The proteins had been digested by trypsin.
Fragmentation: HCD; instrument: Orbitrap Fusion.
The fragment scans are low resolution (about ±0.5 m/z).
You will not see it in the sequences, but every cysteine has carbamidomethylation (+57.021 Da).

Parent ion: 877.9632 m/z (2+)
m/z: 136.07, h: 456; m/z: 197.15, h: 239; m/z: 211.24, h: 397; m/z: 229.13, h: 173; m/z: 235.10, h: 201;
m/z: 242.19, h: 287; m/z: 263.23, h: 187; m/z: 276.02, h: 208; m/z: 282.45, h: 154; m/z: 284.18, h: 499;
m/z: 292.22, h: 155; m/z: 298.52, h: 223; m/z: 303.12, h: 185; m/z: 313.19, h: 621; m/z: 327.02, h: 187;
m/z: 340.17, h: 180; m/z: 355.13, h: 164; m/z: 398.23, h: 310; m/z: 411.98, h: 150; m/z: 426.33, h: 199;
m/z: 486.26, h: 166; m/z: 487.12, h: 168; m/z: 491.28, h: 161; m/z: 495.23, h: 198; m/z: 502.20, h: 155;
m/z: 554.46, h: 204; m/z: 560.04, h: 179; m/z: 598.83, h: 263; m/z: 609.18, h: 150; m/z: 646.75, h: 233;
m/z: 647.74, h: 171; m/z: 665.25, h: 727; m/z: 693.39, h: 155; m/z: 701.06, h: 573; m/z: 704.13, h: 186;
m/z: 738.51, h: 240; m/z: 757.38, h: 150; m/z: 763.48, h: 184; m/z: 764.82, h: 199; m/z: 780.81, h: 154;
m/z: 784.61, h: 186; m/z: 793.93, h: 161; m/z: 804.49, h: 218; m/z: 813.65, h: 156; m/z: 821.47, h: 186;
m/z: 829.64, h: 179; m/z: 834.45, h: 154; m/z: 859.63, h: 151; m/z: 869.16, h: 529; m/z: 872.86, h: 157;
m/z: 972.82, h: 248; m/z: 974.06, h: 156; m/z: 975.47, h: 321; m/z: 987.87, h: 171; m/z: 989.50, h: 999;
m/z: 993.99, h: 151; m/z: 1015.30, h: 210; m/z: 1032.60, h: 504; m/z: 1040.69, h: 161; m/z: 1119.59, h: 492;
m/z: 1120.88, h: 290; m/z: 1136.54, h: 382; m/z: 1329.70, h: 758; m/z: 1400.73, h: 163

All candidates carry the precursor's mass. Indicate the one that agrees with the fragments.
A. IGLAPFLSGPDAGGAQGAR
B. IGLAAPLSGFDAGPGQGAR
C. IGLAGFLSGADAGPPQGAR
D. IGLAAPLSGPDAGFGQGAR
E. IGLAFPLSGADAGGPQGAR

D, i.e. IGLAAPLSGPDAGFGQGAR. b and y ions with a match: 7 for A, 14 for B, 8 for C, 16 for D and 7 for E.

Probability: 0.99
Fragment matches: y3 = 303.12, y8 = 763.48, y10 = 975.47, y11 = 1032.60, y12 = 1119.59, y14 = 1329.70, y14++ = 665.25, y15 = 1400.73, y15++ = 701.06, y18++ = 821.47, b3 = 284.18, b5 = 426.33, y2-NH3 = 229.13, b10-H2O = 859.63, a5 = 398.23, precursor-H2O++ = 869.16